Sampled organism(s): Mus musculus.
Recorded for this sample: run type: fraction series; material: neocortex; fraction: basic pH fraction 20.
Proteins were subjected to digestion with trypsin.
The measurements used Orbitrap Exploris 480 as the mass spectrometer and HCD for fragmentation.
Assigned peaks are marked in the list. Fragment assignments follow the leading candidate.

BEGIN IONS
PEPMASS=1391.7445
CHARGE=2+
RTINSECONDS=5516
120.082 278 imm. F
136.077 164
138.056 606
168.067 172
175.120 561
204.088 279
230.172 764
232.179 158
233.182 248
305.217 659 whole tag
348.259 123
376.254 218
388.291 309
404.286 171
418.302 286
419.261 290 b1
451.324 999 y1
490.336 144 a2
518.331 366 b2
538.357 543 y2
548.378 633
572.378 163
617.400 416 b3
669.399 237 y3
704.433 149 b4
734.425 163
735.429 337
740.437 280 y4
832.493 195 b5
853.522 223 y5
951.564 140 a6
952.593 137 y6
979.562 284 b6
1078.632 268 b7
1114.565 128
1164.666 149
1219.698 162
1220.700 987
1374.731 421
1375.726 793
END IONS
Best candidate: [TMTpro]-NVVSQFVSSM[Oxidation]SASADVLAMSK[TMTpro] (0.99)
Modifications: a TMTpro tag on the N-terminus, oxidation on M10 and a TMTpro tag on K21; Calculated monoisotopic mass: 2781.4538 Da; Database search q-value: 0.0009; Source protein: Cytochrome b-c1 complex subunit Rieske, mitochondrial (Uqcrfs1, Q9CR68); Location: 131-151; Taxon: Mus musculus; Neutral mass: 2781.474 Da; Order not fixed by the main ion series: S8-D15